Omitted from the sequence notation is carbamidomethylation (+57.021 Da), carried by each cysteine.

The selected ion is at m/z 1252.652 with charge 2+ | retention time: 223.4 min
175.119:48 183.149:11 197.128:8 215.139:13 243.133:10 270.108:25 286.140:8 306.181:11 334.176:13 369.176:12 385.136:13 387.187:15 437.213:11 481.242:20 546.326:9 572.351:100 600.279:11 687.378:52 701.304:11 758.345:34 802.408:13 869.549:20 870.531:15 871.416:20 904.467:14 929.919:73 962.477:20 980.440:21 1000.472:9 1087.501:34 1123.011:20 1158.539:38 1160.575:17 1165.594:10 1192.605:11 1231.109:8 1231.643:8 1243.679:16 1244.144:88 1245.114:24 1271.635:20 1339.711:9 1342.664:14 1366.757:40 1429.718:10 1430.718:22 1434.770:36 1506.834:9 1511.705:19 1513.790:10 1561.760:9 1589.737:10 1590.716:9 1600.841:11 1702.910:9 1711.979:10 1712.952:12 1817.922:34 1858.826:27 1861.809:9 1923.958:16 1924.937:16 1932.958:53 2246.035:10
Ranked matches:
#1 RLPNFFENFPVVLQ[+0.9840]DDQGIVR	strong
Formula: C115H174N30O33
Monoisotopic mass: 2503.2860 Da
Bond coverage: 6 of 20
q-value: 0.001
Neutral mass: 2503.289 Da
Order not fixed by the main ion series: R1-E7, N8-F9, P10-Q14, Q17-V20
What each peak is:
m/z 175.119: y1+
m/z 572.351: y5+
m/z 687.378: y6+
m/z 802.408: y7+
m/z 904.467: b7+
m/z 1165.594: b9+
m/z 1244.144: p-NH3++
m/z 1339.711: y12+
m/z 1600.841: y14+
m/z 1702.910: b14+
m/z 1817.922: b15+
m/z 1932.958: b16+

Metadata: The proteins had been digested by trypsin. Fragmentation: HCD; instrument: Q Exactive.